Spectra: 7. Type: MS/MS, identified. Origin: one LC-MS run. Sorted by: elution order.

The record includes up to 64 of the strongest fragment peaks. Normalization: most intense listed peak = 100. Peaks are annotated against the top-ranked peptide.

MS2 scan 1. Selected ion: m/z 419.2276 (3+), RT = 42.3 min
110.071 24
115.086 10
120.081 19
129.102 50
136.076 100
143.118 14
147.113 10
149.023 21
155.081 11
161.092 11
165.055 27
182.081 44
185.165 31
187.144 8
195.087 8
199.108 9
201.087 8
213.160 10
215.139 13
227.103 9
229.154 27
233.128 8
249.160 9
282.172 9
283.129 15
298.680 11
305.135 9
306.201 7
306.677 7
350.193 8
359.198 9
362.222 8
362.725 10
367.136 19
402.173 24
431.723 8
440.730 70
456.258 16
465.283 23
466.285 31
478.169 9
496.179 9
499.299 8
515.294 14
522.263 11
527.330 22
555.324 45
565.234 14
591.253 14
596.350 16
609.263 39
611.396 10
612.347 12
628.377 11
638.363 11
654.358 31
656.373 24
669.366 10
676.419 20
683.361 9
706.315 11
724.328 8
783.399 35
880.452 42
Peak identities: 182.081 -> y1 +Y, 654.358 -> y5, 783.399 -> y6 +E, 880.452 -> y7 +P, 440.730 -> y7^2, 522.263 -> y8^2 +Y, 213.160 -> b2 +VL, 431.723 -> y7-H2O^2, 185.165 -> a2, 136.076 -> imm Y
Sequence: VLYPETSRKY
Conf.: 99%
Elemental formula: C58H90N14O17
Calculated monoisotopic mass: 1254.6608 Da
From protein: Torsin-4A (TOR4A, Q9NXH8)
Neutral mass: 1254.661 Da

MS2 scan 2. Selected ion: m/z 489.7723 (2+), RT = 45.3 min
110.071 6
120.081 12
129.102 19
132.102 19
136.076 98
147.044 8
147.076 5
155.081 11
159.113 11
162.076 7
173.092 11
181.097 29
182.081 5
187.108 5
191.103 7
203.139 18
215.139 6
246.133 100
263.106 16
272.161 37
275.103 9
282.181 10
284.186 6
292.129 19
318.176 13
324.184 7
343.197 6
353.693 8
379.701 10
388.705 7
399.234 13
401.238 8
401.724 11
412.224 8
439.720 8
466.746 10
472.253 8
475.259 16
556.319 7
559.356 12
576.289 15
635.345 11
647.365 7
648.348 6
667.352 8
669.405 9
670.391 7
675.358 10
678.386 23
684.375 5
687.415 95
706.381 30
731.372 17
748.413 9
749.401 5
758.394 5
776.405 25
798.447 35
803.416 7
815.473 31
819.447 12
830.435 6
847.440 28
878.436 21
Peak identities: 132.102 -> y1 +L, 203.139 -> y2 +A, 559.356 -> y5 +RVT, 687.415 -> y6 +Q, 815.473 -> y7 +Q, 292.129 -> b2 +YQ, 576.289 -> b4 +QR, 675.358 -> b5 +V, 776.405 -> b6 +T, 388.705 -> b6^2, 847.440 -> b7 +A, 669.405 -> y6-H2O, 670.391 -> y6-NH3, 798.447 -> y7-NH3, 399.234 -> y7-H2O^2, 275.103 -> b2-NH3, 758.394 -> b6-H2O, 379.701 -> b6-H2O^2, 647.365 -> a5, 748.413 -> a6, 819.447 -> a7, 155.081 -> int(TA-H2O), 173.092 -> int(TA), 136.076 -> imm Y
Sequence: YQQRVTAL
Conf.: 99%
Elemental formula: C43H71N13O13
Calculated monoisotopic mass: 977.5294 Da
From protein: GRIP and coiled-coil domain-containing protein 2 (GCC2, Q8IWJ2)
Neutral mass: 977.530 Da
Probable co-eluting peptide: RMLPHAPGV, 2+, precursor 489.27. Ions: 272.161 -> y3, 343.197 -> y4, 635.345 -> b5, 706.381 -> b6

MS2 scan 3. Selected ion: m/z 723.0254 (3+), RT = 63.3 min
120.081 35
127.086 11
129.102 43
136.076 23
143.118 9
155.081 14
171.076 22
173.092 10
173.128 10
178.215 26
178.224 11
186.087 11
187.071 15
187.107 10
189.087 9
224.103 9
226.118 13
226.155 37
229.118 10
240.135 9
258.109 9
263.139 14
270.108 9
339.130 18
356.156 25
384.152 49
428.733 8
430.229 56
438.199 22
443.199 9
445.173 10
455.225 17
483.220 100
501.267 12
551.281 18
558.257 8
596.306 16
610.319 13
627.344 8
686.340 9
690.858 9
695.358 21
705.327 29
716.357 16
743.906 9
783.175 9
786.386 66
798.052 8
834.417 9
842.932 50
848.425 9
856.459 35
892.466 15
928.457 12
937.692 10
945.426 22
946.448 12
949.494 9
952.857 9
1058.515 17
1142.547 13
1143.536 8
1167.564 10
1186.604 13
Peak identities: 430.229 -> y4, 501.267 -> y5 +A, 716.357 -> y7 +SQ, 945.426 -> y9 +ND, 1058.515 -> y10 +L, 1186.604 -> y11 +K, 786.386 -> y15^2, 842.932 -> y16^2 +L, 892.466 -> y17^2 +V, 949.494 -> y18^2 +N, 270.108 -> b3 +[-17.0265]-QSA, 384.152 -> b4 +N, 483.220 -> b5 +V, 596.306 -> b6 +L, 187.071 -> y2-H2O, 834.417 -> y16-NH3^2, 171.076 -> a2, 356.156 -> a4, 455.225 -> a5, 186.087 -> int(AN), 226.155 -> int(PK), 258.109 -> int(GEA)
Sequence: [-17.0265]-QSANVLGEAQKLNDSQAPKAD
Conf.: 99%
Elemental formula: C90H147N27O35
Calculated monoisotopic mass: 2166.0553 Da
From protein: Immunoglobulin G-binding protein A (spa, P38507)
Neutral mass: 2166.054 Da

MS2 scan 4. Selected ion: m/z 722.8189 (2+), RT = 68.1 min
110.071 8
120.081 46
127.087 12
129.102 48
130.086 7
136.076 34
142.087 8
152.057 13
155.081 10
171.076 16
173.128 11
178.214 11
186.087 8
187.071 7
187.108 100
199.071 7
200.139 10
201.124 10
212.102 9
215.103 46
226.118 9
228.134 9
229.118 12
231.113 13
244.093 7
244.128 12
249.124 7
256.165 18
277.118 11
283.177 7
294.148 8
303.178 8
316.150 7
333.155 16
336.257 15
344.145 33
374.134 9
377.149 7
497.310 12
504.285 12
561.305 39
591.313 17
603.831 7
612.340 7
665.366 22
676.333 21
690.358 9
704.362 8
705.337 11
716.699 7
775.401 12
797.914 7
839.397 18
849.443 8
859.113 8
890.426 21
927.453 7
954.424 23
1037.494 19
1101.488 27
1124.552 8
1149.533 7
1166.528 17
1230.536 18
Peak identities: 294.148 -> y2 +M[+15.9949]K, 504.285 -> y4 +PL, 561.305 -> y5 +G, 676.333 -> y6 +D, 839.397 -> y7 +Y, 954.424 -> y8 +D, 1101.488 -> y9 +F, 1230.536 -> y10 +E, 215.103 -> b2 +DV, 344.145 -> b3 +E, 129.102 -> y1-H2O, 130.086 -> y1-NH3, 277.118 -> y2-NH3, 497.310 -> y5-CH4SO, 775.401 -> y7-CH4SO, 890.426 -> y8-CH4SO, 1037.494 -> y9-CH4SO, 1166.528 -> y10-CH4SO, 187.108 -> a2, 316.150 -> a3, 127.087 -> int(GP-CO), 155.081 -> int(GP), 201.124 -> int(VE-CO), 229.118 -> int(VE), 120.081 -> imm F, 136.076 -> imm Y
Sequence: DVEFDYDGPLM[+15.9949]K
Conf.: 99%
Elemental formula: C64H93N13O23S
Calculated monoisotopic mass: 1443.6228 Da
From protein: 4-aminobutyrate aminotransferase, mitochondrial (ABAT, P80404)
Neutral mass: 1443.623 Da

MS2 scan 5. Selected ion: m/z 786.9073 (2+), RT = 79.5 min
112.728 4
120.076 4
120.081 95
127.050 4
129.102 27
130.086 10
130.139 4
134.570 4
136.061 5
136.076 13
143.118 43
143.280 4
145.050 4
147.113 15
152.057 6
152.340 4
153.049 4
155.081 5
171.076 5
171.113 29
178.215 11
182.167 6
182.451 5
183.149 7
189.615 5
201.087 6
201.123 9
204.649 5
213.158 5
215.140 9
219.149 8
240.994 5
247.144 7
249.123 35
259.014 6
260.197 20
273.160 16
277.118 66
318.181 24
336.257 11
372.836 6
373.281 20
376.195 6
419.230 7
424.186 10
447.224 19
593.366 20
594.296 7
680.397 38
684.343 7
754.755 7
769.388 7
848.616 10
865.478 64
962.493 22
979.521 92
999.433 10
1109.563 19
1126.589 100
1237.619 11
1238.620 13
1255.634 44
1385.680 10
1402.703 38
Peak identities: 147.113 -> y1 +K, 260.197 -> y2 +L, 373.281 -> y3 +L, 593.366 -> y5 +GY, 680.397 -> y6 +S, 865.478 -> y8 +GQ, 979.521 -> y9 +N, 1126.589 -> y10 +F, 1255.634 -> y11 +E, 1402.703 -> y12 +F, 171.113 -> b2 +AV, 318.181 -> b3 +F, 447.224 -> b4 +E, 594.296 -> b5 +F, 129.102 -> y1-H2O, 130.086 -> y1-NH3, 962.493 -> y9-NH3, 1109.563 -> y10-NH3, 1237.619 -> y11-H2O, 1385.680 -> y12-NH3, 143.118 -> a2, 419.230 -> a4, 219.149 -> int(VF-CO), 247.144 -> int(VF), 249.123 -> int(FE-CO), 277.118 -> int(FE), 424.186 -> int(FEF), 120.081 -> imm F, 136.076 -> imm Y, 1238.620 -> y11-H2O iso1
Sequence: AVFEFNGQSGYLLK
Conf.: 99%
Elemental formula: C74H109N17O21
Calculated monoisotopic mass: 1571.7984 Da
From protein: 1-phosphatidylinositol 4,5-bisphosphate phosphodiesterase beta-2 (PLCB2, Q00722)
Neutral mass: 1571.800 Da

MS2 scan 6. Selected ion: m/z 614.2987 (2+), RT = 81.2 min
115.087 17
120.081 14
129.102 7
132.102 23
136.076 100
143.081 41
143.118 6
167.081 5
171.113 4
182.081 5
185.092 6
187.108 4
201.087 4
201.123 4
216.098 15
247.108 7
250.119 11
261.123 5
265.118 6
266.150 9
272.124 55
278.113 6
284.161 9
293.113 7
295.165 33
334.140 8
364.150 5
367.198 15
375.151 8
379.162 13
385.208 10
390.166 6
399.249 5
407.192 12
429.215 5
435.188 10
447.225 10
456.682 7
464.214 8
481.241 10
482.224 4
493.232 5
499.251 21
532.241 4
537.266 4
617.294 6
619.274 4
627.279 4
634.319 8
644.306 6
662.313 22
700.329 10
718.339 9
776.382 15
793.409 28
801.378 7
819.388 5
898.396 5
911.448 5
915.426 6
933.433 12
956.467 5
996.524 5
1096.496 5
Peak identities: 132.102 -> y1 +L, 295.165 -> y2 +Y, 793.409 -> y7, 956.467 -> y8 +Y, 143.081 -> b2 +AA, 272.124 -> b3 +E, 435.188 -> b4 +Y, 532.241 -> b5 +P, 619.274 -> b6 +S, 718.339 -> b7 +V, 819.388 -> b8 +T, 933.433 -> b9 +N, 1096.496 -> b10 +Y, 493.232 -> y4-NH3, 776.382 -> y7-NH3, 700.329 -> b7-H2O, 801.378 -> b8-H2O, 915.426 -> b9-H2O, 115.087 -> a2, 407.192 -> a4, 167.081 -> int(PS-H2O), 185.092 -> int(PS), 187.108 -> int(SV), 201.087 -> int(AE), 201.123 -> int(VT), 216.098 -> int(TN), 250.119 -> int(NY-CO), 261.123 -> int(YP), 265.118 -> int(EY-CO), 266.150 -> int(PSV-H2O), 278.113 -> int(NY), 284.161 -> int(PSV), 293.113 -> int(EY), 364.150 -> int(AEY), 379.162 -> int(TNY), 385.208 -> int(PSVT), 390.166 -> int(EYP), 447.225 -> int(YPSV), 499.251 -> int(PSVTN), 662.313 -> int(PSVTNY), 136.076 -> imm Y
Sequence: AAEYPSVTNYL
Conf.: 99%
Elemental formula: C56H82N12O19
Calculated monoisotopic mass: 1226.5819 Da
From protein: Carbamoyl-phosphate synthase [ammonia], mitochondrial (CPS1, P31327)
Neutral mass: 1226.583 Da

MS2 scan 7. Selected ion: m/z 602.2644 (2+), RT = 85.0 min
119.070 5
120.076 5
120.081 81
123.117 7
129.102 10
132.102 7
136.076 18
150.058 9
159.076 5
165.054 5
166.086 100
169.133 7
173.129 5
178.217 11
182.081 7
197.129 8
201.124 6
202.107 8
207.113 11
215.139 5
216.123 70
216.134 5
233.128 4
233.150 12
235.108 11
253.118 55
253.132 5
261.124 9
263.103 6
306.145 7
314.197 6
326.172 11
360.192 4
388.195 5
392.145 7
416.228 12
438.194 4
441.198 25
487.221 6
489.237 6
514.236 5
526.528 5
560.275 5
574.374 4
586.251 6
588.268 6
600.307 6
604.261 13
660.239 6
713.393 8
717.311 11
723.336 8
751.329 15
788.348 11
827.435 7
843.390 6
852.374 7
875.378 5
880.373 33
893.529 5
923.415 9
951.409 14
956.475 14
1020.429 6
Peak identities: 166.086 -> y1 +F, 253.118 -> y2 +S, 261.124 -> b2 +YP, 360.192 -> b3 +V, 489.237 -> b4 +E, 604.261 -> b5 +D, 751.329 -> b6 +F, 880.373 -> b7 +E, 951.409 -> b8 +A, 235.108 -> y2-H2O, 306.145 -> y3-H2O, 586.251 -> b5-H2O, 1020.429 -> b9-H2O, 233.128 -> a2, 723.336 -> a6, 852.374 -> a7, 923.415 -> a8, 159.076 -> int(AS), 169.133 -> int(PV-CO), 197.129 -> int(PV), 263.103 -> int(DF), 326.172 -> int(PVE), 392.145 -> int(EDF), 441.198 -> int(PVED), 588.268 -> int(PVEDF), 717.311 -> int(PVEDFE), 120.081 -> imm F, 136.076 -> imm Y
Sequence: YPVEDFEASF
Conf.: 99%
Elemental formula: C57H74N10O19
Calculated monoisotopic mass: 1202.5132 Da
From protein: Protein furry homolog-like (FRYL, O94915)
Neutral mass: 1202.514 Da

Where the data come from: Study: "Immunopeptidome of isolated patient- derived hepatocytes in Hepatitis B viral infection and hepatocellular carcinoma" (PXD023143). This sample is of Homo sapiens origin. The sample: extract: HLA-I bound peptides (immunoprecipitation). Protease treatment was omitted before the peptides were measured. Acquisition details: instrument Orbitrap Fusion Lumos, fragmentation HCD.